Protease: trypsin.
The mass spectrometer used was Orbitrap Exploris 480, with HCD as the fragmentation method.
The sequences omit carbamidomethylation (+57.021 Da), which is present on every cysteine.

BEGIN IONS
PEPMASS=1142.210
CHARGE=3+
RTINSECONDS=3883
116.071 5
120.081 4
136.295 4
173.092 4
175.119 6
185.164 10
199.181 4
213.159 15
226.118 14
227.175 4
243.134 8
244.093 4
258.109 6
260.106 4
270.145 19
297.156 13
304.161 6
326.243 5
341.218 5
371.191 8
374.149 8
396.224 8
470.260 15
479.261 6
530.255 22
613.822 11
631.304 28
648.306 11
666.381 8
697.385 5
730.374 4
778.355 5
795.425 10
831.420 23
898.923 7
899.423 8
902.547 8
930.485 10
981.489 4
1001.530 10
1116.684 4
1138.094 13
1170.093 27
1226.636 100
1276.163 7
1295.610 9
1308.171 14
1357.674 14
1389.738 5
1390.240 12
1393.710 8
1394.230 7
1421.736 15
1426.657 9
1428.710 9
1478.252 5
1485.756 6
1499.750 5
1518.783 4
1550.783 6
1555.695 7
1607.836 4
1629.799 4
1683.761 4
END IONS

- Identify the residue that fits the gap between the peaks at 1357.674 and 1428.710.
  Spacing 71.036 -> alanine (A), residue mass 71.037.

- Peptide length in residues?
  It contains 31 residues.

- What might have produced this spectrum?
  1. LINEPVEGEENAMEQLEAAMPQAVTVTPEER [99%]

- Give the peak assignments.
  y1 at 175.12, a2 at 199.18, int. PQ at 226.12, b2 at 227.18, int. LE at 243.13, int. NE at 244.09, int. EQ at 258.11, int. PQA at 297.16, y2 at 304.16, b3 at 341.22, int. EQL at 371.19, int. PQAV at 396.22, b4 at 470.26, y4 at 530.26, y11++ at 613.82, y5 at 631.30, b6 at 666.38, y6 at 730.37, b7 at 795.43, y7 at 831.42, y8 at 930.49, b9 at 981.49, y9 at 1001.53, y11 at 1226.64, b12 at 1295.61, y12 at 1357.67, b13 at 1426.66, y13 at 1428.71, y14 at 1499.75, b14 at 1555.70, b15 at 1683.76

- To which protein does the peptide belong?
  Ubiquitin receptor RAD23 (DARMORV10_A04P11430.1, A0A817AQQ5, Brassica napus), residues 306 to 336 (other genes whose proteins hold it: 3).

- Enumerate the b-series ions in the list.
  b2, b3, b4, b6, b7, b9, b12, b13, b14 and b15.

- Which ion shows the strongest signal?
  For m/z 1226.636, the assignment is y11: the last 11 residues (PQAVTVTPEER), charge 1+.